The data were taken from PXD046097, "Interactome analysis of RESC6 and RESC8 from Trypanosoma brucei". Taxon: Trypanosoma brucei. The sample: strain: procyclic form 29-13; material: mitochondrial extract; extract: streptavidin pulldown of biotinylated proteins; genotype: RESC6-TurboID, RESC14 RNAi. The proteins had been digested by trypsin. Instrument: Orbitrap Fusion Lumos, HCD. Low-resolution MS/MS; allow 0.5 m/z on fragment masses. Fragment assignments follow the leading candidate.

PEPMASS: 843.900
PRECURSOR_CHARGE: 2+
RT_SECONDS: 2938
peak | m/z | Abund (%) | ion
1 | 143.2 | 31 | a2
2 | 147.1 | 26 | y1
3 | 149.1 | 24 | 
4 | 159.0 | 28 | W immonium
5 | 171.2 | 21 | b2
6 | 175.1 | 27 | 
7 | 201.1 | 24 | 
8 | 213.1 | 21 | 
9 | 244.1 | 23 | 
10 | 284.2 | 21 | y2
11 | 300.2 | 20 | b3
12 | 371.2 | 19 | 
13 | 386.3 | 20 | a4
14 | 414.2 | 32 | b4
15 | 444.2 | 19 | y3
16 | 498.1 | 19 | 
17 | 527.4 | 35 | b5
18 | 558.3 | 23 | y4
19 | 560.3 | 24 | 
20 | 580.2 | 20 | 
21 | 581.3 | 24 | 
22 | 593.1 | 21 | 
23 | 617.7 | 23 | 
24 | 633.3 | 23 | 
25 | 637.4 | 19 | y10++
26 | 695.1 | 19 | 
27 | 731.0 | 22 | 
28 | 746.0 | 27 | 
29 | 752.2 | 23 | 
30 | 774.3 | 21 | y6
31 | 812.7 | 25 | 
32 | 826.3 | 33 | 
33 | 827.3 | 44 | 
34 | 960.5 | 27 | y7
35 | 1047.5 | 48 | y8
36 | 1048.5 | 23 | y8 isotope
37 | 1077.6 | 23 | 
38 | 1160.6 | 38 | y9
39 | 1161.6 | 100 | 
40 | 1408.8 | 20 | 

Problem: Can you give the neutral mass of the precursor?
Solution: By the relation M = (m/z − 1.00728) × 2, M is 1685.785 Da.

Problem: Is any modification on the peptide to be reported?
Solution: Yes, the peptide carries carbamidomethylation on C12.

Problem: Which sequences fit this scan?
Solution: AVENILSWSENC[Carbamidomethyl]HK, probability 0.99

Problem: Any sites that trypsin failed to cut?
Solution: None were missed.

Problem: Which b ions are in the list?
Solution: b2, b3, b4 and b5.

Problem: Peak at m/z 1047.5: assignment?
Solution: The identity of the m/z 1047.5 peak is y8: the last 8 residues (SWSENCHK), charge 1+.